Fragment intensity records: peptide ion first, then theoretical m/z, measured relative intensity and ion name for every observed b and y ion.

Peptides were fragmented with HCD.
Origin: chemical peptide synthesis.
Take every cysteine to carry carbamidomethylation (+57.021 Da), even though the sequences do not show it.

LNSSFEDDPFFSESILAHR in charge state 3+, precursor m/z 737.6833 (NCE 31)
175.119; 262 y1
228.134; 786 b2
312.178; 283 y2
315.166; 212 b3
383.215; 421 y3
413.233; 68 y7++
456.749; 70 y8++
496.299; 471 y4
530.283; 87 y9++
609.383; 149 y5
652.343; 1000 y11++
696.415; 447 y6
709.857; 242 y12++
767.370; 289 y13++
825.458; 345 y7
831.892; 298 y14++
905.426; 331 y15++
912.490; 858 y8
948.942; 215 y16++
992.458; 458 y17++
1049.479; 99 y18++
1059.558; 395 y9
1206.627; 161 y10
1303.679; 508 y11

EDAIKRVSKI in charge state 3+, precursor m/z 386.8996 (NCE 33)
132.102; 470 y1
245.077; 159 b2
260.197; 121 y2
301.703; 82 y5++
316.114; 60 b3
347.229; 65 y3
365.750; 734 y6++
406.735; 19 b7++
422.292; 474 y7++
446.297; 41 y4
450.251; 379 b8++
457.811; 393 y8++
514.298; 1000 b9++
515.324; 302 y9++
602.398; 229 y5
730.493; 689 y6
843.577; 81 y7
899.495; 130 b8

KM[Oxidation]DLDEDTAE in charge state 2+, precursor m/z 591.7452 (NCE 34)
148.060; 1000 y1
219.098; 566 y2
276.138; 48 b2
310.141; 15 b5++
320.145; 36 y3
374.663; 38 b6++
391.165; 59 b3
432.176; 61 b7++
435.172; 6 y4
482.700; 160 b8++
504.249; 91 b4
518.219; 8 b9++
619.276; 195 b5
748.318; 145 b6
863.345; 218 b7
964.393; 127 b8
1035.430; 71 b9

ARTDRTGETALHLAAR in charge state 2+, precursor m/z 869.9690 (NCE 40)
175.119; 892 y1
228.146; 114 b2
246.156; 232 y2
317.193; 217 y3
329.193; 63 b3
430.277; 208 y4
444.220; 1000 b4
530.263; 106 b10++
567.336; 187 y5
586.805; 108 b11++
600.321; 68 b5
648.363; 249 y12++
655.334; 351 b12++
680.420; 86 y6
705.876; 53 y13++
711.876; 103 b13++
747.395; 152 b14++
751.457; 126 y7
756.400; 52 y14++
782.913; 114 b15++
981.548; 78 y9
1038.569; 281 y10
1059.518; 57 b10
1139.617; 397 y11
1172.602; 44 b11
1295.718; 101 y12
1564.819; 57 b15

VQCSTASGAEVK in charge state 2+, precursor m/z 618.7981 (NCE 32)
147.113; 90 y1
228.134; 519 b2
246.181; 86 y2
375.224; 33 y3
388.165; 99 b3
446.261; 30 y4
503.282; 102 y5
505.235; 22 y10++
569.264; 24 y11++
590.314; 202 y6
661.352; 208 y7
762.399; 175 y8
849.431; 406 y9
1009.462; 1000 y10

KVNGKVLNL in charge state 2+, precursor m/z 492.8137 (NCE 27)
132.102; 160 y1
228.171; 150 b2
246.145; 432 y2
342.214; 92 b3
359.229; 65 y3
370.245; 87 b7++
399.235; 184 b4
427.266; 183 b8++
458.297; 32 y4
527.330; 143 b5
586.392; 49 y5
626.398; 278 b6
643.414; 175 y6
739.482; 584 b7
757.457; 1000 y7
853.525; 80 b8
856.525; 580 y8

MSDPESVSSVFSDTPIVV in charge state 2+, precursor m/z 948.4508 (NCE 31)
217.155; 766 y2
334.107; 293 b3
427.292; 985 y4
528.339; 103 y5
560.202; 316 b5
647.234; 185 b6
746.303; 1000 b7
833.335; 242 b8
877.467; 77 y8
920.367; 159 b9
1019.435; 382 b10
1166.503; 215 b11
1469.610; 358 b14
1679.747; 98 b16

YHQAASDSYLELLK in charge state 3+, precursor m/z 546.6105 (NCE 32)
147.113; 235 y1
187.144; 3 y3++
250.616; 35 b4++
260.197; 272 y2
286.135; 44 b5++
301.130; 409 b2
308.207; 49 y5++
329.651; 58 b6++
373.281; 264 y3
387.164; 36 b7++
389.739; 54 y6++
429.188; 336 b3
430.680; 62 b8++
433.255; 10 y7++
500.225; 383 b4
502.324; 511 y4
512.212; 14 b9++
534.285; 2 y9++
568.754; 7 b10++
571.262; 349 b5
615.408; 1000 y5
658.294; 92 b6
773.321; 167 b7
778.471; 313 y6
860.353; 162 b8
865.503; 203 y7
980.530; 70 y8
1023.417; 50 b9
1067.562; 53 y9
1136.501; 9 b10
1265.543; 19 b11
1337.695; 3 y12

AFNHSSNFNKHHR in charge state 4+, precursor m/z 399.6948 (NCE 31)
175.119; 1000 y1
219.113; 145 b2
225.122; 647 y3++
289.169; 111 y4++
312.178; 776 y2
421.875; 580 y10+++
449.237; 927 y3
508.912; 161 y12+++
520.263; 193 y8++
563.779; 805 y9++
577.332; 367 y4
632.308; 165 y10++
691.375; 168 y5

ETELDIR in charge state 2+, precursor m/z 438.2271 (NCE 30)
175.119; 210 y1
231.098; 55 b2
258.661; 6 y4++
288.203; 1000 y2
373.706; 6 y6++
403.230; 505 y3
516.314; 327 y4
645.357; 302 y5
746.404; 53 y6

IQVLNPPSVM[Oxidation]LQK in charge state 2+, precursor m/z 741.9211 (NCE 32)
147.113; 56 y1
242.150; 1000 b2
275.171; 11 y2
341.218; 600 b3
388.255; 26 y3
409.726; 14 y7++
454.302; 49 b4
458.252; 122 y8++
515.273; 9 y9++
535.291; 70 y4
568.345; 29 b5
634.359; 19 y5
721.391; 22 y6
818.444; 158 y7
849.483; 7 b8
915.497; 906 y8
1029.540; 196 y9
1142.624; 94 y10
1241.692; 61 y11